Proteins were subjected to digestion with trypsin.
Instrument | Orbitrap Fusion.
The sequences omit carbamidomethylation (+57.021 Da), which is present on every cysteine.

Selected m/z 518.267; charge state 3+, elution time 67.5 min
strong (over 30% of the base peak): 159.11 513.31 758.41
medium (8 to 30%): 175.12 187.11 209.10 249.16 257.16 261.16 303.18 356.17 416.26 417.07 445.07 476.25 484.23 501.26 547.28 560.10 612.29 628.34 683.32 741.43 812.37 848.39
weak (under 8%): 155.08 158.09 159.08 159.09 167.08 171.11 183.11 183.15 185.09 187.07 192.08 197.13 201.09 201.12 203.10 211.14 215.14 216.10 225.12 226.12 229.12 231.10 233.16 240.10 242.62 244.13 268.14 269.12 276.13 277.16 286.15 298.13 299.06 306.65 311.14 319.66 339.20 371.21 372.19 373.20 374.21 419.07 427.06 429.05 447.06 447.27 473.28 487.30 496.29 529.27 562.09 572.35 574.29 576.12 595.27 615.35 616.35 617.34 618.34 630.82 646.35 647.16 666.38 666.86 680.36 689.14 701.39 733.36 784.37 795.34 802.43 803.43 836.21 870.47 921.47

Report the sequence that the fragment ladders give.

Since the precursor at m/z 518.267 has charge 3+, its neutral mass is 1551.779 Da.

y series | from C-terminus | start H2O + H+ (19.018):
y1 175.12: +156.10 = R
y2 303.18: +128.06 = Q
y3 416.26: +113.08 = L/I
y4 513.31: +97.05 = P
y5 628.34: +115.03 = D
y6 741.43: +113.09 = L/I
y7 870.47: +129.04 = E
Delta (MH+ - last y): 682.32 = a gap that this step does not resolve

b ladder from the N-terminus, baseline proton = 1.007:
b2 209.10: +208.09 = possibly A + H
b3 356.17: +147.07 = F
b4 484.23: +128.06 = Q
b5 612.29: +128.06 = Q
b6 683.32: +71.03 = A
b7 812.37: +129.05 = E

Sequence with mass gaps: [gap 208.09]FQQAELDPLQR. L is written for L/I.

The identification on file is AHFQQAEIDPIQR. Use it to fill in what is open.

AH accounts for the 208.09 gap (calc. 208.096).
The peptide's calculated mass is 1551.779 Da.

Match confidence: 0.99
Assigned peaks: y1-NH3 158.09, y1 175.12, b2 209.10, b4++ 242.62, y4++ 257.16, y2-NH3 286.15, b5-NH3++ 298.13, y2 303.18, b5++ 306.65, internal-PIQ 339.20, b3 356.17, y3 416.26, b4 484.23, y4-NH3 496.29, y4 513.31, b5-NH3 595.27, b5 612.29, y5 628.34, b6 683.32, y6 741.43, a7 784.37, b7-NH3 795.34, b7 812.37, y7 870.47
Another precursor seems to contribute: SVDDMIAGAR/2 at m/z 517.75, with b2 187.11, y4 374.21, y5 487.30, y6 618.34, y7 733.36, y8 848.39